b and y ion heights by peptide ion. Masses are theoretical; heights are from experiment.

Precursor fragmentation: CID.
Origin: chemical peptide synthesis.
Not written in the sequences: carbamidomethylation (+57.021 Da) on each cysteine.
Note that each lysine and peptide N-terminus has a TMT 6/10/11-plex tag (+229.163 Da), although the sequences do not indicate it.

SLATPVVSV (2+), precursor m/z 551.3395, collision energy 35
205.118/383 y2
304.187/200 y3
500.308/383 y5
501.323/416 b3
601.356/67 y6
602.371/416 b4
798.492/483 b6
897.561/999 b7

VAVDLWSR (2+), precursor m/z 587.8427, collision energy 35
175.119/20 y1
262.151/10 y2
329.239/100 b1
400.276/80 b2
448.230/20 y3
499.344/70 b3
561.314/999 y4
614.371/999 b4
676.341/40 y5
727.455/210 b5
775.410/50 y6
846.447/220 y7
913.534/90 b6
1000.567/60 b7

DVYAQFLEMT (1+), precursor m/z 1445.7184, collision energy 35
444.266/40 b2
607.329/160 b3
678.366/180 b4
806.425/400 b5
953.493/470 b6
1066.577/440 b7
1195.620/999 b8
1326.660/529 b9

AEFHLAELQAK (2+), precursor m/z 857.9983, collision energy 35
301.207/80 b1
376.276/360 y1
414.234/30 b5(2+)
430.250/480 b2
447.313/350 y2
449.753/10 b6(2+)
514.274/70 b7(2+)
569.843/40 y8(2+)
570.816/30 b8(2+)
575.371/370 y3
577.318/400 b3
634.845/40 b9(2+)
643.377/40 y9(2+)
670.364/120 b10(2+)
688.456/609 y4
707.898/30 y10(2+)
714.377/829 b4
817.498/460 y5
827.461/819 b5
888.535/999 y6
898.498/390 b6
1001.619/629 y7
1027.541/529 b7
1138.678/549 y8
1140.625/340 b8
1268.684/290 b9
1285.747/300 y9
1339.721/190 b10
1414.789/80 y10

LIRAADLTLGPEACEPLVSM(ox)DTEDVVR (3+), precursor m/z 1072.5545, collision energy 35
373.256/54 y3
435.274/218 b6(2+)
488.283/36 y4
542.340/36 b8(2+)
598.882/54 b9(2+)
617.325/18 y5
627.393/109 b10(2+)
675.919/36 b11(2+)
688.840/164 y12(2+)
718.373/182 y6
740.440/327 b12(2+)
754.514/36 b5
775.959/109 b13(2+)
833.400/73 y7
855.974/91 b14(2+)
869.541/164 b6
920.495/999 b15(2+)
969.022/36 b16(2+)
980.435/54 y8
981.943/54 y17(2+)
982.625/200 b7
1010.454/91 y18(2+)
1025.564/381 b17(2+)
1075.098/36 b18(2+)
1083.672/54 b8
1118.614/73 b19(2+)
1166.536/127 y10
1196.756/200 b9
1249.645/127 b21(2+)
1253.778/145 b10
1279.620/36 y11
1364.690/36 b23(2+)
1376.673/381 y12
1380.663/18 y25(2+)
1422.204/18 b24(2+)
1471.738/18 b25(2+)
1479.873/54 b12
1505.715/54 y13
1521.272/54 b26(2+)
1550.910/54 b13
1665.746/54 y14
1710.941/18 b14
1736.783/36 y15
1839.984/73 b15

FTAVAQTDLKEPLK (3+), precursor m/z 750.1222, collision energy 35
376.276/246 y1
377.239/188 b1
478.286/130 b2
489.360/43 y2
549.323/246 b3
586.413/999 y3
648.392/376 b4
650.916/116 y7(2+)
715.455/290 y4
719.429/188 b5
765.469/87 y9(2+)
767.456/362 b10(2+)
800.987/319 y10(2+)
831.977/854 b11(2+)
847.488/130 b6
850.522/159 y11(2+)
886.040/145 y12(2+)
936.564/232 y13(2+)
937.045/680 b13(2+)
948.535/58 b7
1063.562/869 b8
1072.713/72 y5
1176.646/58 b9
1185.797/58 y6
1300.824/29 y7
1401.872/29 y8
1662.947/14 b11

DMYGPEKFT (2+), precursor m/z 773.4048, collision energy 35
345.197/400 b1
476.238/260 b2
624.392/230 y3
639.301/330 b3
640.341/839 b7(2+)
696.322/290 b4
713.876/999 b8(2+)
753.434/70 y4
793.375/20 b5
850.487/210 y5
907.509/470 y6
922.418/210 b6
1070.572/230 y7
1201.612/220 y8

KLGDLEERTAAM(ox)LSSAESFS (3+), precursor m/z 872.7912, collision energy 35
436.784/514 b4(2+)
493.326/29 b5(2+)
557.847/86 b6(2+)
622.369/57 b7(2+)
687.322/228 y13(2+)
700.512/86 b2
714.294/29 y7
750.943/257 b9(2+)
757.534/29 b3
786.461/114 b10(2+)
816.365/57 y15(2+)
821.980/143 b11(2+)
827.378/29 y8
872.561/57 b4
895.498/200 b12(2+)
952.040/314 b13(2+)
995.556/457 b14(2+)
1039.072/285 b15(2+)
1074.590/485 b16(2+)
1114.687/57 b6
1139.112/999 b17(2+)
1182.628/599 b18(2+)
1744.806/57 y16

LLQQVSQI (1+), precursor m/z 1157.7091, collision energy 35
343.254/60 b1
456.338/140 b2
584.397/320 b3
702.378/20 y6
712.456/819 b4
811.524/999 b5
815.462/20 y7
898.556/440 b6
1026.615/749 b7

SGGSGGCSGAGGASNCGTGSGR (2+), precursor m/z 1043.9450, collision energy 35
374.224/70 b2
376.194/120 y4
512.217/100 y11(2+)
518.277/310 b4
534.263/230 y6
575.299/50 b5
632.320/110 b6
648.273/50 y15(2+)
694.294/200 y7
792.351/170 b7
808.337/80 y8
879.383/180 b8
885.848/190 y21(2+)
895.369/340 y9
936.404/460 b9
966.406/310 y10
1007.441/999 b10
1023.427/190 y11
1064.463/350 b11
1080.449/539 y12
1151.486/80 y13
1192.521/589 b13
1208.507/250 y14
1279.553/130 b14
1295.539/210 y15
1393.596/280 b15
1455.570/150 y16
1512.591/110 y17
1553.627/130 b16
1569.613/300 y18
1610.648/40 b17
1713.666/120 y20
1770.688/340 y21
1912.771/300 b21

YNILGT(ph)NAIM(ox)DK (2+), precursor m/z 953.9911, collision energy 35
376.276/999 y1
393.234/130 b1
491.303/120 y2
507.276/280 b2
620.361/470 b3
638.338/190 y3
700.857/20 y10(2+)
733.445/549 b4
751.422/150 y4
757.878/10 y11(2+)
790.466/180 b5
822.459/170 y5
936.502/929 y6
971.480/30 b6
1085.523/50 b7
1117.516/30 y7
1156.560/130 b8
1174.538/170 y8
1269.644/160 b9
1287.622/150 y9
1400.706/60 y10
1416.680/100 b10
1514.749/100 y11
1531.707/330 b11

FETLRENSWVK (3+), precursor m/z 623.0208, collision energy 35
376.276/884 y1
377.239/269 b1
438.761/346 b5(2+)
475.344/999 y2
503.282/230 b6(2+)
506.281/461 b2
560.303/845 b7(2+)
574.325/115 y7(2+)
603.819/423 b8(2+)
607.329/307 b3
630.867/77 y8(2+)
661.423/500 y3
681.391/845 y9(2+)
696.859/307 b9(2+)
720.413/269 b4
745.912/768 y10(2+)
748.456/500 y4
862.498/154 y5
991.541/192 y6
1491.779/38 b10

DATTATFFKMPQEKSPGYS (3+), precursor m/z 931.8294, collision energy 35
345.197/180 b1
416.234/80 b2
423.187/40 y4
510.219/20 y5
517.282/60 b3
562.793/10 y8(2+)
611.319/50 y9(2+)
618.330/60 b4
676.840/20 y10(2+)
689.367/110 b5
721.408/999 b9(2+)
786.928/559 b10(2+)
790.414/90 b6
835.455/50 b11(2+)
855.468/140 y11(2+)
867.477/210 y6
899.484/370 b12(2+)
937.483/60 b7
964.005/240 b13(2+)
996.520/70 y7
1002.537/90 y13(2+)
1053.061/70 y14(2+)
1084.551/100 b8
1088.579/130 y15(2+)
1124.578/30 y8
1139.103/90 y16(2+)
1142.634/100 b14(2+)
1186.150/180 b15(2+)
1189.627/160 y17(2+)
1221.631/519 y9
1225.146/120 y18(2+)
1234.677/10 b16(2+)
1263.188/20 b17(2+)
1344.719/10 b18(2+)
1352.672/140 y10
1441.809/50 b9
1572.850/70 b10
1709.930/20 y11

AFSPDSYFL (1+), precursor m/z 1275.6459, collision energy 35
448.276/130 b2
535.308/300 b3
632.361/10 b4
741.345/80 y6
747.387/999 b5
828.377/30 y7
834.419/300 b6
975.446/20 y8
997.483/629 b7
1144.551/759 b8